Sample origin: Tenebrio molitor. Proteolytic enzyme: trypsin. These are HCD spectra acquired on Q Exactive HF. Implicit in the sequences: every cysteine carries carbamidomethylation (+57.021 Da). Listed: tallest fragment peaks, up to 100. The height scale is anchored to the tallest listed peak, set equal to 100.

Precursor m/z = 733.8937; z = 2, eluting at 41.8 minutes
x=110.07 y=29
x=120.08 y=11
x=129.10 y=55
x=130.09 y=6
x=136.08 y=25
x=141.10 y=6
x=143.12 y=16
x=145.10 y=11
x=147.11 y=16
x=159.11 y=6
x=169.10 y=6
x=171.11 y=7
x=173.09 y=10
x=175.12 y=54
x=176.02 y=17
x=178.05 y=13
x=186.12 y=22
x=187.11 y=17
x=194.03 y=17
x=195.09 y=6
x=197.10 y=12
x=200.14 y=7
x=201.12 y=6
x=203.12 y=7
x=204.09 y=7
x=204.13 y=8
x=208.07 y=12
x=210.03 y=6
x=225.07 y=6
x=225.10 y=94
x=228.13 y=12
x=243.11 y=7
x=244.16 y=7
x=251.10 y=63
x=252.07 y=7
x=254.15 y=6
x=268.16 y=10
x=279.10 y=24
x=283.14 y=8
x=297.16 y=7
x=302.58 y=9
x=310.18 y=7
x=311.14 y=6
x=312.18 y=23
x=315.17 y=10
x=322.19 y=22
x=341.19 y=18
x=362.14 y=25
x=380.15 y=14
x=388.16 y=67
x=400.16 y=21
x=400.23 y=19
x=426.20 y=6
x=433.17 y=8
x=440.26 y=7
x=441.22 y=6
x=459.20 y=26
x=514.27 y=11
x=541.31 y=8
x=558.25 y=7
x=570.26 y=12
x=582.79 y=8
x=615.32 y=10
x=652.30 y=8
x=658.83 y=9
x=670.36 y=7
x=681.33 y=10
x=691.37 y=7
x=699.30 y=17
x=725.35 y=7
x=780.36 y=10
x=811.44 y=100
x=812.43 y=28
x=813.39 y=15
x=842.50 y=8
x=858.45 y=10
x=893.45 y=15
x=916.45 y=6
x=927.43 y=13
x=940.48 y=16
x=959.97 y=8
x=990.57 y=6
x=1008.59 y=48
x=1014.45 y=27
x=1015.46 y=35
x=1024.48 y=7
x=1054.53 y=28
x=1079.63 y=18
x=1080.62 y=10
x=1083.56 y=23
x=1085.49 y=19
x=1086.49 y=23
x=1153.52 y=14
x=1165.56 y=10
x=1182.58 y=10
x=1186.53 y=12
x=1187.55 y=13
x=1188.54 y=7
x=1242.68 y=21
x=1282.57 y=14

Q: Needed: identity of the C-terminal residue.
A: Lysine (K)

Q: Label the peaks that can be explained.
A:
- 110.07: Imm-H
- 129.10: y1-H2O
- 130.09: y1-NH3
- 136.08: Imm-Y
- 147.11: y1
- 186.12: y2-H2O
- 187.11: y2-NH3
- 197.10: a2
- 204.13: y2
- 225.10: b2
- 268.16: int(PLG)
- 341.19: y3
- 388.16: b3
- 440.26: y4
- 459.20: b4
- 514.27: b10 2+
- 541.31: y5
- 813.39: b8
- 990.57: y10-H2O
- 1008.59: y10
- 1079.63: y11
- 1242.68: y12

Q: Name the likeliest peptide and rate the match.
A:
  SHYAPLGSLTVHGK (confident, 99%)

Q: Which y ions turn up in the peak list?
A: y1, y2, y3, y4, y5, y10, y11 and y12.